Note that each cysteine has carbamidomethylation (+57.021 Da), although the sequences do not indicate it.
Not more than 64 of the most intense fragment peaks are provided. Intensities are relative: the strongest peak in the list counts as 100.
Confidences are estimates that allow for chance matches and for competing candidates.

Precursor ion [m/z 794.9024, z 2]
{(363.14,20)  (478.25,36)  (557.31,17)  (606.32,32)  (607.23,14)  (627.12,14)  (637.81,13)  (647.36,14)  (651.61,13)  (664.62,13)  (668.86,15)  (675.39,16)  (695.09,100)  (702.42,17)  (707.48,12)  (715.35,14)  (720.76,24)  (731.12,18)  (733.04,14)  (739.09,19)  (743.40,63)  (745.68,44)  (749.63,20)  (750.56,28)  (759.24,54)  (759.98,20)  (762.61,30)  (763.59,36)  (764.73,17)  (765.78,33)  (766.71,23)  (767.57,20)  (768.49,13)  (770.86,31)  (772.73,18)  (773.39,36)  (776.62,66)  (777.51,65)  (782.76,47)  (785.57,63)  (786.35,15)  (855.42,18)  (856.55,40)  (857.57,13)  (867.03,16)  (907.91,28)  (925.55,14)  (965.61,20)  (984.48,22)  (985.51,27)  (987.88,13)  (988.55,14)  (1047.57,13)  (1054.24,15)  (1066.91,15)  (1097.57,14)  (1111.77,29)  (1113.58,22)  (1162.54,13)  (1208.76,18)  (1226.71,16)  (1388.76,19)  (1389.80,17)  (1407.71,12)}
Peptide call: TVSTSQELHKDTSR [near certain]
Modifications: none
Monoisotopic mass: 1587.7853 Da
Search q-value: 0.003
Residues whose order the peaks leave open: T1-V2, T4-S5, T12-R14
Labelled peaks: 363.14 y3 | 478.25 y4 | 557.31 y9(2+) | 606.32 y5 | 607.23 y5+i | 651.61 y11(2+) | 695.09 y12(2+) | 715.35 b7-H2O | 743.40 y6 | 785.57 precursor-H2O(2+) | 856.55 y7 | 857.57 y7+i | 985.51 y8 | 1113.58 y9 | 1226.71 b11 | 1388.76 y12 | 1389.80 y12+i

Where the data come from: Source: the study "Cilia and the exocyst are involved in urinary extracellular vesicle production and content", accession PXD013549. Source species: Canis lupus familiaris. Sample details: strain: MDCK; material: extracellular vesicles from conditioned medium; medium: MEM with 5% exosome-depleted FBS; extract: ultracentrifugation pellet, tryptic digest. Proteolysis: trypsin. Measured on LTQ Orbitrap Elite. Low-resolution MS/MS; allow 0.5 m/z on fragment masses.